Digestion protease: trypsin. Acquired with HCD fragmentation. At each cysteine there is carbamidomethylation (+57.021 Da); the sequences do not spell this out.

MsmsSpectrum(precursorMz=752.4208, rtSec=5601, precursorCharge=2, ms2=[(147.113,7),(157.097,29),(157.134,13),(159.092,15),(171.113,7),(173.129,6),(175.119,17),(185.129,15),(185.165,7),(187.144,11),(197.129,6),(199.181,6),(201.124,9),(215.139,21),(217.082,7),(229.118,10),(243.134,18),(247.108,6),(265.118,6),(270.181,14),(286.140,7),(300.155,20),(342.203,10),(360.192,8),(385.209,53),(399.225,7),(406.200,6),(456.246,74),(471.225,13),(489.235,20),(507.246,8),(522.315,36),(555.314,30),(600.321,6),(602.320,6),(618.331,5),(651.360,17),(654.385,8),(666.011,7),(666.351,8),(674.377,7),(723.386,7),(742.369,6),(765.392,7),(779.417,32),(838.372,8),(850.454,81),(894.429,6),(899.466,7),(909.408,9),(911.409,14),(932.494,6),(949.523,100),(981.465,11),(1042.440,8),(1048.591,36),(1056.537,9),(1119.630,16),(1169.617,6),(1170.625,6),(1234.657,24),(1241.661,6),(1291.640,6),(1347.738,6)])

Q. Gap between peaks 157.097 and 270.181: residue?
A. The peaks are 113.084 apart, matching leucine or isoleucine (L/I) with residue mass 113.084.

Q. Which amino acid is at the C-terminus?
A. R, that is, arginine.

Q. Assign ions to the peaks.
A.
mz,ion
175.119,y1
522.315,y4
651.360,y5
779.417,y6
850.454,y7
949.523,y8
1048.591,y9
1119.630,y10
1234.657,y11
1347.738,y12
674.377,y12++
157.097,b1
270.181,b2
385.209,b3
456.246,b4
555.314,b5
654.385,b6
932.494,y8-NH3
171.113,internal-AV
201.124,internal-LD-CO
229.118,internal-LD
286.140,internal-DAV
300.155,internal-LDA
399.225,internal-LDAV

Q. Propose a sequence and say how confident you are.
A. {"[+43.0058]-ILDAVVAQEPLHR": "99%"}

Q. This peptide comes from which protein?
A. 116 kDa U5 small nuclear ribonucleoprotein component (EFTUD2, Q15029), residues 791 to 803.